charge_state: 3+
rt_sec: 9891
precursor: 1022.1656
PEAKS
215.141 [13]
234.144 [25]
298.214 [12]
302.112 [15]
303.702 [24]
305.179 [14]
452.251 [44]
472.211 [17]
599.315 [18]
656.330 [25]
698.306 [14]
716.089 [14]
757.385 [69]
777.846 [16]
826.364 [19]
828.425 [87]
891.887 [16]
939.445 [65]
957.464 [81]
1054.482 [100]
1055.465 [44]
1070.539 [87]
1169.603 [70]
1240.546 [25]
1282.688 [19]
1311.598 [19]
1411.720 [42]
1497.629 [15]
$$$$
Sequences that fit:
1. AERDPEQIDWAADGVEIVLEATGFFASK: secure, 99%
PTMs: none
Molecular formula: C137H206N34O46
Calculated monoisotopic mass: 3063.4825 Da
Share of listed intensity explained: 89%
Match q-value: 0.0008
Precursor neutral mass: 3063.475 Da
Explained peaks: y2 (234.144), y3 (305.179), y4 (452.251), y5 (599.315), y6 (656.330), y7 (757.385), y8 (828.425), y9 (957.464), y10 (1070.539), y11 (1169.603), y12 (1282.688), y13 (1411.720), b4 (472.211), b6 (698.306), b7 (826.364), b8 (939.445), b9 (1054.482), b10 (1240.546), b11 (1311.598), b13 (1497.629), b14^2 (777.846), b16^2 (891.887), int DW (302.112)

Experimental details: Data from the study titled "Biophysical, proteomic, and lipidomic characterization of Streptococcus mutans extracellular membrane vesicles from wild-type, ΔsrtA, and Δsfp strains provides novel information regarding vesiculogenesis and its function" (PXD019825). The sample comes from Streptococcus mutans serotype C. Sample details: material: cytoplasmic membrane; medium: Terleckyj defined medium; genotype: sfp deletion. The peptides result from digestion with trypsin. The mass spectrometer was Q Exactive HF.